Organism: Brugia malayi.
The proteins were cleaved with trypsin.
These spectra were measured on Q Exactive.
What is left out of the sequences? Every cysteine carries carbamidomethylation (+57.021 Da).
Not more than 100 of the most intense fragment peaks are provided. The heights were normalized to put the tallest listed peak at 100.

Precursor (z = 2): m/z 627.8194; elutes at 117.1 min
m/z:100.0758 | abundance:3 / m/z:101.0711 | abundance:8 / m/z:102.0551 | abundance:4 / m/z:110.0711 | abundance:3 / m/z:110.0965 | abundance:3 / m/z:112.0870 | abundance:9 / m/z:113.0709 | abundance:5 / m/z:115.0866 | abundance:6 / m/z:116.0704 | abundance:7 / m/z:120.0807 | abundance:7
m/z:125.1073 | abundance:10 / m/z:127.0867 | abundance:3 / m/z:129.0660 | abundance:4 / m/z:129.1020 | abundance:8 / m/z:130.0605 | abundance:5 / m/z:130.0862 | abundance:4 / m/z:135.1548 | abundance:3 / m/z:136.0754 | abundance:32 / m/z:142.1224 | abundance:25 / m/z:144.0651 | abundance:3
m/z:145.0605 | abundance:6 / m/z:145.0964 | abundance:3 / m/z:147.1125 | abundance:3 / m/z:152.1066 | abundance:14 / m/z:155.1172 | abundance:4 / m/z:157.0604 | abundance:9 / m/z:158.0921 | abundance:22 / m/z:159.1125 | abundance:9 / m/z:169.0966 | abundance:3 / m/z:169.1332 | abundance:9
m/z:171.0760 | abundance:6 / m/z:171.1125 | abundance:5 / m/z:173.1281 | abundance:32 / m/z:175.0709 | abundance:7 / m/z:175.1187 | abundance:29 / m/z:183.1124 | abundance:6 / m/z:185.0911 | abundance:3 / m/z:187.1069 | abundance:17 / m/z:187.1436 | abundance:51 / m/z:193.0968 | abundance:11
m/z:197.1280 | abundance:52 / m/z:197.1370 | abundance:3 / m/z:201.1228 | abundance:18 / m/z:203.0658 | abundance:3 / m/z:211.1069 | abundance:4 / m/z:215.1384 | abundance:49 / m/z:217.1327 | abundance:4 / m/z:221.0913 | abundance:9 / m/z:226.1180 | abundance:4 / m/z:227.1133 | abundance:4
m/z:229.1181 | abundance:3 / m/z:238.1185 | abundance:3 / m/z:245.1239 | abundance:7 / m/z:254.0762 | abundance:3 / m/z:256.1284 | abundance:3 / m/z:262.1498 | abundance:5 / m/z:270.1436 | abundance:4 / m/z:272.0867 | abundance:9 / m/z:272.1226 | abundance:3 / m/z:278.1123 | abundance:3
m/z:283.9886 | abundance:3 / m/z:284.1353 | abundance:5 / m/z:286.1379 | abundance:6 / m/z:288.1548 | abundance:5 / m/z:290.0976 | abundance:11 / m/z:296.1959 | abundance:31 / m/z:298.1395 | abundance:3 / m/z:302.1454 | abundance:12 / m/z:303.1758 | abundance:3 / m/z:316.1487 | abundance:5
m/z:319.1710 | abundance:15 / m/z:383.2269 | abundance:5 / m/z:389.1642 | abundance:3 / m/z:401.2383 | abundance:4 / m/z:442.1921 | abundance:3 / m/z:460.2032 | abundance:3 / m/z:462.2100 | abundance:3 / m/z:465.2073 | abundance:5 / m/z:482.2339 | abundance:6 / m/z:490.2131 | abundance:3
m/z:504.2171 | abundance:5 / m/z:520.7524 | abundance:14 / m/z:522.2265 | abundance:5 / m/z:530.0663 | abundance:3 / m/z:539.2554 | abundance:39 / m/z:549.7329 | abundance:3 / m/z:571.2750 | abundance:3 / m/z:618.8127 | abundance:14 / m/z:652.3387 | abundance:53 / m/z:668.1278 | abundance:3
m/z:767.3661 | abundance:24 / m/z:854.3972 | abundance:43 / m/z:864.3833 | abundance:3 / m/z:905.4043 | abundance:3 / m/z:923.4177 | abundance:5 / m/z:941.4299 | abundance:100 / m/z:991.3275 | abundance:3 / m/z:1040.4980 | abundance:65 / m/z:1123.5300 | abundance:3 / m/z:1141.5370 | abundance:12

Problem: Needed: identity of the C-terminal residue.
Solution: Arginine (R)

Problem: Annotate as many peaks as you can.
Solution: 175.1187 [y1 +R]; 262.1498 [y2 +S]; 319.1710 [y3 +G]; 482.2339 [y4 +Y]; 539.2554 [y5 +G]; 652.3387 [y6 +L]; 767.3661 [y7 +D]; 854.3972 [y8 +S]; 941.4299 [y9 +S]; 1040.4980 [y10 +V]; 520.7524 [y10++]; 1141.5370 [y11 +T]; 571.2750 [y11++]; 215.1384 [b2 +LT]; 401.2383 [b4 +VS]; 158.0921 [y1-NH3]; 245.1239 [y2-NH3]; 302.1454 [y3-NH3]; 465.2073 [y4-NH3]; 522.2265 [y5-NH3]; 923.4177 [y9-H2O]; 462.2100 [y9-H2O++]; 1123.5300 [y11-H2O]; 197.1280 [b2-H2O]; 296.1959 [b3-H2O]; 383.2269 [b4-H2O]; 187.1436 [a2]; 618.8127 [precursor-H2O++]; 145.0605 [internal GS]; 157.0604 [internal SS-H2O]; 159.1125 [internal VS-CO]; 169.0966 [internal VS-H2O]; 171.1125 [internal LG]; 173.1281 [internal TV-CO]; 175.0709 [internal SS]; 183.1124 [internal TV-H2O]; 187.1069 [internal VS]; 193.0968 [internal GY-CO]; 201.1228 [internal TV]; 203.0658 [internal SD]; 221.0913 [internal GY]; 229.1181 [internal DL]; 270.1436 [internal TVS-H2O]; 272.0867 [internal SSD-H2O]; 278.1123 [internal GYG]; 286.1379 [internal DLG]; 288.1548 [internal TVS]; 290.0976 [internal SSD]; 298.1395 [internal SDL-H2O]; 316.1487 [internal SDL]; 389.1642 [internal VSSD]; 112.0870 [imm(R-NH3)]; 136.0754 [imm(Y)]

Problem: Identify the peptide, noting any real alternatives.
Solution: LTVSSDLGYGSR
ID confidence: 99%

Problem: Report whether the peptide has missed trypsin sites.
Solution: None present.

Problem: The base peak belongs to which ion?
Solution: It is y9 at m/z 941.4299: the last 9 residues (SSDLGYGSR), charge 1+.

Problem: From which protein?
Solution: peptidylprolyl isomerase (Bm13740, A0A4E9FIY6), residues 97 to 108 (other genes whose proteins hold it: 1).